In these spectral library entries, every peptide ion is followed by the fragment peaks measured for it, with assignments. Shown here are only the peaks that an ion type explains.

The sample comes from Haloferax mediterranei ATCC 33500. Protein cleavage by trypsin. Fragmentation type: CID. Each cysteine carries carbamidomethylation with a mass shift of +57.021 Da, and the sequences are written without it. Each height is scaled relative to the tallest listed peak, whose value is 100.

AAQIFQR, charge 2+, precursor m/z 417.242
86.095 98 immonium L/I
101.070 96 immonium Q
115.084 54 a2
143.081 100 b2
158.094 25 y1-17
175.120 77 y1
271.137 65 b3
381.716 42 y6^2
450.239 62 y3
563.326 76 y4
691.387 80 y5
Posterior probability: 0.90

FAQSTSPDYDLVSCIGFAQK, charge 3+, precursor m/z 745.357
70.064 9 immonium P
72.079 83 immonium V
86.095 100 immonium L/I
120.082 9 immonium F
129.102 6 y1-18
136.074 8 immonium Y
213.159 15 internal LV
248.070 11 internal SC
275.168 8 y2
346.205 12 y3
347.169 9 b3
434.197 7 b4
493.273 12 y4
535.254 8 b5
550.298 24 y5
604.265 13 b6-18
622.273 10 b6
663.384 20 y6
823.413 8 y7
910.449 42 y8
1009.521 12 y9
1112.449 23 b10
1225.524 12 b11
Posterior probability: 0.99

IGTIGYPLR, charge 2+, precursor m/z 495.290
70.064 32 immonium P
86.096 100 immonium L/I
175.118 31 y1
211.144 15 internal PL
254.150 17 b3-18
272.159 49 b3
385.252 49 b4
401.231 28 y7-18^2
410.236 22 y7^2
429.736 21 y8-18^2
486.289 64 prec-18^2
605.341 75 b6
819.458 17 y7
Posterior probability: 0.98

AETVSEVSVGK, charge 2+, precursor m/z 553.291
74.058 10 immonium T
84.080 6 immonium K-17
102.055 6 immonium E
173.091 84 a2
183.075 11 b2-18
201.086 100 b2
204.132 15 y2
284.121 15 b3-18
288.155 6 internal TVS
302.137 30 b3
303.205 6 y3
383.191 19 b4-18
390.239 10 y4
401.207 8 b4
444.242 21 y9-18^2
453.246 11 y9^2
489.300 10 y5
517.767 5 y10^2
544.282 57 prec-18^2
618.339 11 y6
705.380 68 y7
804.444 17 y8
905.489 23 y9
Posterior probability: 0.99